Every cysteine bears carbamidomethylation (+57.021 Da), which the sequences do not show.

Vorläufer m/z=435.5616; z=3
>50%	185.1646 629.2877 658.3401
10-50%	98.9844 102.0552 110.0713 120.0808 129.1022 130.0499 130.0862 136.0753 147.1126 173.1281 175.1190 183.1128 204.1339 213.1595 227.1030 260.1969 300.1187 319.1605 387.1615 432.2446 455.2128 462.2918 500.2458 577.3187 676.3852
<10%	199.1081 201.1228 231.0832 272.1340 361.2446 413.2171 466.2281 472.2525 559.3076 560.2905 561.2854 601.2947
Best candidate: DRDLEVDTTLK (99%)
Theoretical neutral mass: 1303.6620 Da
Matched intensity: 44%
Backbone bonds with an ion: 9 of 10
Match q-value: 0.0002
Species: Homo sapiens
Order taken from the database: D1-R2
Explained peaks: immonium E 102.0552, y1-H2O 129.1022, y1-NH3 130.0862, y1 147.1126, y2 260.1969, b2 272.1340, y3 361.2446, b3 387.1615, y4 462.2918, a4 472.2525, b4 500.2458, y5-H2O 559.3076, y5-NH3 560.2905, y5 577.3187, a5 601.2947, b5 629.2877, y6 676.3852

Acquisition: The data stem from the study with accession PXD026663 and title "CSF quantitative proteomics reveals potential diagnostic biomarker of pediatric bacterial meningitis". Taxon: Homo sapiens. Label-free proteomics of cerebrospinal fluid from children with bacterial meningitis, viral meningitis and non-infected hospital controls. The aim is to find proteins that distinguish bacterial meningitis from the other groups as diagnostic biomarkers. The sample: material: cerebrospinal fluid. Proteolysis: trypsin. Which instrument? Q Exactive. These are deconvoluted peaks, so an ion of higher charge, the precursor included, can appear at its 1+ m/z.